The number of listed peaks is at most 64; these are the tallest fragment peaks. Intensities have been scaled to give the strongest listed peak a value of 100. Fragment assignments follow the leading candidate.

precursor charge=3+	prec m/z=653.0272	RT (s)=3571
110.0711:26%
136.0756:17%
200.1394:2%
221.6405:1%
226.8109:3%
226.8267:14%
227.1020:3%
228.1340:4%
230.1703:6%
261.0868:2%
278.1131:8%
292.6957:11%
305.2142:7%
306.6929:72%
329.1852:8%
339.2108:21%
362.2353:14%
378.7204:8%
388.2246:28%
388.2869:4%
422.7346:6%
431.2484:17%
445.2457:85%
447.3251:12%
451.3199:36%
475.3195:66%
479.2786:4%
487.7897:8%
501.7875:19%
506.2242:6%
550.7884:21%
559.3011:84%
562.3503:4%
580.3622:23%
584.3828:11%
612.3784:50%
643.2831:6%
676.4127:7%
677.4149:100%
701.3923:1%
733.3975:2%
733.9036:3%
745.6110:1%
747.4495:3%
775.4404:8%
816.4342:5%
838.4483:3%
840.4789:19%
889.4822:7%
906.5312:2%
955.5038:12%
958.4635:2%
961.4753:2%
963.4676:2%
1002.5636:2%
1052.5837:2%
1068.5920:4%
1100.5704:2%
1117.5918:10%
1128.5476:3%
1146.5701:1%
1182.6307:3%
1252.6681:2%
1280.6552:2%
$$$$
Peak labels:
451.3199	y_1
580.3622	y_2
677.4149	y_3
339.2108	y_3++
840.4789	y_4
955.5038	y_5
1068.5920	y_6
1182.6307	y_7
362.2353	b_1
475.3195	b_2
612.3784	b_3
306.6929	b_3++
775.4404	b_4
388.2246	b_4++
889.4822	b_5
445.2457	b_5++
1002.5636	b_6
501.7875	b_6++
1117.5918	b_7
559.3011	b_7++
1280.6552	b_8
562.3503	y_2-H2O
1100.5704	b_7-NH3
550.7884	b_7-NH3++
447.3251	a_2
584.3828	a_3
747.4495	a_4
1252.6681	a_8
200.1394	internal-NL-CO
227.1020	internal-PE
228.1340	internal-NL
278.1131	internal-YN
506.2242	internal-YNLD
110.0711	Imm-H
136.0756	Imm-Y
305.2142	cleaved tag
Suggested sequence: (tmtpro)-GIHYNLDYPEK(tmtpro)
Match confidence: 99%
Other contenders: none
Formula: C78[13C]14H139N17[15N]4O25
Calculated mass: 1956.0602 Da
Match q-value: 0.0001
From protein: L-aspartate oxidase (nadB, Q6MIM7)
Location: 513-523
Neutral mass: 1956.060 Da

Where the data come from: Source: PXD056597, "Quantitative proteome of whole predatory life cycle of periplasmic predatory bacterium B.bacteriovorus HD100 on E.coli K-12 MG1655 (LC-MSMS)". Origin (species): Bdellovibrio bacteriovorus HD100. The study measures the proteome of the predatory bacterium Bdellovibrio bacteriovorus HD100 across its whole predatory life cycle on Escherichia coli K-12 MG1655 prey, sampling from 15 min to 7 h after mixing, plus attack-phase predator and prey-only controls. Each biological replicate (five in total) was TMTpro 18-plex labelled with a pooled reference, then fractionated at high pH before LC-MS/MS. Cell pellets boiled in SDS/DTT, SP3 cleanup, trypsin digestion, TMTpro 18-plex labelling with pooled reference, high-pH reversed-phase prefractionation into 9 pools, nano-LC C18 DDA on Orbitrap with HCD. Sample details: strain: HD100 and K-12 MG1655; material: cell pellet; genotype: wild type; medium: Ca/HEPES buffer. Digestion protease: trypsin. Which instrument? Orbitrap Fusion Lumos.